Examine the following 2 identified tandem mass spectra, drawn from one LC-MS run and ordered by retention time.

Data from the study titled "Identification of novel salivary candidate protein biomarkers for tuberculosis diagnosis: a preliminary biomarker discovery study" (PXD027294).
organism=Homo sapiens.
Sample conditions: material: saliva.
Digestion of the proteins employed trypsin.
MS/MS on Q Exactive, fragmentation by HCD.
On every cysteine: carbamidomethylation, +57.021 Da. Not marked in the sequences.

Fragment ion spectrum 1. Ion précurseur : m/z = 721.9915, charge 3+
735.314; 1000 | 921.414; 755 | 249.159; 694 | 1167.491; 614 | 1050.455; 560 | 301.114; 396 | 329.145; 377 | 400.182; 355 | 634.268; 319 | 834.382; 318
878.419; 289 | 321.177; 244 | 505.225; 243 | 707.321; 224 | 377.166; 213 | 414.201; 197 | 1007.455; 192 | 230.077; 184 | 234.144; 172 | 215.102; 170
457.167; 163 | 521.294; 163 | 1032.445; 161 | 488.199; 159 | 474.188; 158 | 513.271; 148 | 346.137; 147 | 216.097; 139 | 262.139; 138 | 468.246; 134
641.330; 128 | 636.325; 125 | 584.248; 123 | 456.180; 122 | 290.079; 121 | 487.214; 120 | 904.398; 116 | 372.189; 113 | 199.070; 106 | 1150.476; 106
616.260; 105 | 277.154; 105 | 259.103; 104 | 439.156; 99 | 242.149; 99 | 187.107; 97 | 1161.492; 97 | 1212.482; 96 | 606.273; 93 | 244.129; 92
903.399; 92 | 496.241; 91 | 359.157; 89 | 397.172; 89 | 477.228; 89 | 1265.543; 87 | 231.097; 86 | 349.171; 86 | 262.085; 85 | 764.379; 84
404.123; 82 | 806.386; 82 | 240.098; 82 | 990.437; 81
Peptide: VDNALQSGNSQESVTEQDS[Formyl]K
Estimated probability: 0.90
Runners-up: none found
Modified residues: formylation on S19
Cleavages seen: 14 of 19
What each peak is:
735.31 y6
921.41 y8
1050.46 y9
301.11 int. DNA
329.15 b3
400.18 b4
634.27 y5
834.38 y7
505.23 y4
377.17 y3
414.20 int. DNAL
230.08 int. DN
215.10 b2
1032.45 y9-H2O
488.20 y4-NH3
513.27 b5
346.14 int. SGNS
216.10 int. QS
262.14 y2
641.33 b6
487.21 y4-H2O
372.19 a4
616.26 y5-H2O
259.10 int. SGN
242.15 int. LQ
187.11 a2
1161.49 y10-NH3
244.13 y2-H2O
903.40 y8-H2O
496.24 b5-NH3
359.16 y3-H2O
1265.54 y11
231.10 int. TE

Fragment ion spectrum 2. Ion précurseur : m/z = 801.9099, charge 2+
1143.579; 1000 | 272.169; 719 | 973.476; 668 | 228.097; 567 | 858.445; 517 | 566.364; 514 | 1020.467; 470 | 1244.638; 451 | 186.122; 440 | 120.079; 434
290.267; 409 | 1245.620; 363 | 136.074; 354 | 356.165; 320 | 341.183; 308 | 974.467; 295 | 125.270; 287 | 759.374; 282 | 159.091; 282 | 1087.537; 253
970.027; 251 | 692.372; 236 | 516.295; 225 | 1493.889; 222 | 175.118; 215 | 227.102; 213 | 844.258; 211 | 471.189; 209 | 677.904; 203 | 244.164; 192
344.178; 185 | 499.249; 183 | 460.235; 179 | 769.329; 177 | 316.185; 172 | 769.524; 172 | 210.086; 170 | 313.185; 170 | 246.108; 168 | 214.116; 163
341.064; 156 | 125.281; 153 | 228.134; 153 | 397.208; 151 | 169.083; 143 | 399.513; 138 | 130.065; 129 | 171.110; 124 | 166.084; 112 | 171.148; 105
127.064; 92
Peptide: [Carbamyl]-TTLTGLDVQDMLPR
Estimated probability: 0.85
Runners-up: anything else [0.15]
Modified residues: carbamylation on the N-terminus
Cleavages seen: 9 of 13
Source protein: Carbonic anhydrase 6 (CA6, P23280)
Organism: Homo sapiens
What each peak is:
1143.58 y10
272.17 y2
973.48 y8
228.10 b2-H2O
858.45 y7
1244.64 y11
341.18 b3-H2O
759.37 y6
1087.54 b10
516.30 y4
175.12 y1
499.25 b5-H2O
460.24 b4
316.19 int. TLT
246.11 b2
228.13 int. VQ
171.11 int. GL